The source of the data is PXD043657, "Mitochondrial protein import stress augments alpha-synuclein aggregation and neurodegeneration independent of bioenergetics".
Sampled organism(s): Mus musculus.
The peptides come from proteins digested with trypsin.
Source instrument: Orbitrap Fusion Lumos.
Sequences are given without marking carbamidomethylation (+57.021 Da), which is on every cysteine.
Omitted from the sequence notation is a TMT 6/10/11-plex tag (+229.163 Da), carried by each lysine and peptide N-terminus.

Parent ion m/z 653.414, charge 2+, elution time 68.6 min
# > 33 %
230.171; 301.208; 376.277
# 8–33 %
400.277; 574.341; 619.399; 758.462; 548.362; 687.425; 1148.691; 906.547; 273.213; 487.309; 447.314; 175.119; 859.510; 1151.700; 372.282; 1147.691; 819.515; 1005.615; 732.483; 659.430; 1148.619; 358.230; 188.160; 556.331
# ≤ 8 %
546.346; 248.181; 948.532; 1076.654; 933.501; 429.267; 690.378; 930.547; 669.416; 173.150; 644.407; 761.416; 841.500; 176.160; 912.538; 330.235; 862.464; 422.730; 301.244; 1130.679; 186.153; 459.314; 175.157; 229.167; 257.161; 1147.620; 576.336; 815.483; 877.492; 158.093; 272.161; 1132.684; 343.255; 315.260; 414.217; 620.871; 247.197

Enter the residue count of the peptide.
9 residues.

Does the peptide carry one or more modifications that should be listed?
No modifications to list.

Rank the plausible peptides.
1. AVSSLATAK (very high)

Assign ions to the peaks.
376.277 y1+, 447.314 y2+, 548.362 y3+, 619.399 y4+, 732.483 y5+, 819.515 y6+, 906.547 y7+, 1005.615 y8+, 301.208 b1+, 400.277 b2+, 487.309 b3+, 574.341 b4+, 687.425 b5+, 758.462 b6+, 859.510 b7+, 930.547 b8+, 358.230 y5-NH3++, 556.331 b4-H2O+, 669.416 b5-H2O+, 841.500 b7-H2O+, 912.538 b8-H2O+, 273.213 a1+, 372.282 a2+, 459.314 a3+, 546.346 a4+, 659.430 a5+, 644.407 precursor-H2O++, 272.161 internal-SLA, 230.171 tag ion

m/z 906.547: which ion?
The peak at m/z 906.547 comes from y7+, that is, the last 7 residues (SSLATAK), charge 1+.

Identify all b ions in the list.
b1, b2, b3, b4, b5, b6, b7 and b8.

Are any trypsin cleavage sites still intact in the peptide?
Missed sites: 0.